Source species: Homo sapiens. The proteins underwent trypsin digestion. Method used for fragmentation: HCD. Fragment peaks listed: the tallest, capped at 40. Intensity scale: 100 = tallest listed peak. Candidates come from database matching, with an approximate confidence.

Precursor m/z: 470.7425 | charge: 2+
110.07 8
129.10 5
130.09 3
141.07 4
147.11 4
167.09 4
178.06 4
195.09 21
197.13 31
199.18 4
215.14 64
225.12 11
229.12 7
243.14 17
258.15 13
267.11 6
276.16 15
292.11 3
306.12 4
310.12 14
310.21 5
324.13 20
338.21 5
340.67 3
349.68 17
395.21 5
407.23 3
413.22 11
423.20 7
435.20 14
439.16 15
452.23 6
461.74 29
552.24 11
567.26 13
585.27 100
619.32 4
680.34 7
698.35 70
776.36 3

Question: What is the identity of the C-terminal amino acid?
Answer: Lysine, symbol K.

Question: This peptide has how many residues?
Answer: It contains 8 residues.

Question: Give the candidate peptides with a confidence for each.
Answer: ELIDGHEK - 99%

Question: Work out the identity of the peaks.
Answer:
immonium H 110.07
y1-H2O 129.10
y1-NH3 130.09
y1 147.11
internal GH-CO 167.09
internal GH 195.09
a2 215.14
b2-H2O 225.12
internal ID 229.12
b2 243.14
y2-H2O 258.15
internal HE 267.11
y2 276.16
internal GHE-H2O 306.12
internal DGH 310.12
internal GHE 324.13
b3-H2O 338.21
y6-H2O²⁺ 340.67
y6²⁺ 349.68
y3-H2O 395.21
y3 413.22
internal IDGH 423.20
internal DGHE 439.16
y4-H2O 452.23
precursor-H2O²⁺ 461.74
y5-H2O 567.26
y5 585.27
y6-H2O 680.34
y6 698.35
b7-H2O 776.36

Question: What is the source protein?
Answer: Pleckstrin homology domain-containing family G member 5 (PLEKHG5, O94827), residues 322 to 329.